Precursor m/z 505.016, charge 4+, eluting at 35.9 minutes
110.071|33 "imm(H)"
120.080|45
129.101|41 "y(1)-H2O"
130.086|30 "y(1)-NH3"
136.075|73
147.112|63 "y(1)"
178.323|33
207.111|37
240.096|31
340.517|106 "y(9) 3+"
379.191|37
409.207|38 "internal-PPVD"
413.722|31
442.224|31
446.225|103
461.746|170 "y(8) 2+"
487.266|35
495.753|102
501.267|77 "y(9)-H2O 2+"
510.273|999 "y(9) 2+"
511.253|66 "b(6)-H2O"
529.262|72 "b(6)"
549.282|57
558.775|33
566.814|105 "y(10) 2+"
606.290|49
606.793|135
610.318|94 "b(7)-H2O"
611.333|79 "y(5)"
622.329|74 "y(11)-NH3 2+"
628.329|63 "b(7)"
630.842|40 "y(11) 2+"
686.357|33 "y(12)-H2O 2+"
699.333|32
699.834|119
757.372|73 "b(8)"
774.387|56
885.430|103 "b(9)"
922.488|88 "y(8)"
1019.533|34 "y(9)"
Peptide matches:
- TPATASVEQLPPVDHGNRK - secure
Theoretical neutral mass: 2016.0389 Da; Explained intensity: 70%; Bond coverage: 8 of 18; Protein: Uncharacterized protein (FGENESH: predicted gene_9.258, A0A0K3CPD6); Precursor neutral mass: 2016.035 Da

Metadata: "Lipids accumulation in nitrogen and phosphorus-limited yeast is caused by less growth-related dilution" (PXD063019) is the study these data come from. Species listed for the study: Yarrowia lipolytica and Rhodotorula toruloides. Experimental condition: strain: IFO0880; material: cells; method: label-free data-dependent acquisition, Orbitrap Fusion Lumos. The protein sample was treated with trypsin for digestion. These are HCD spectra.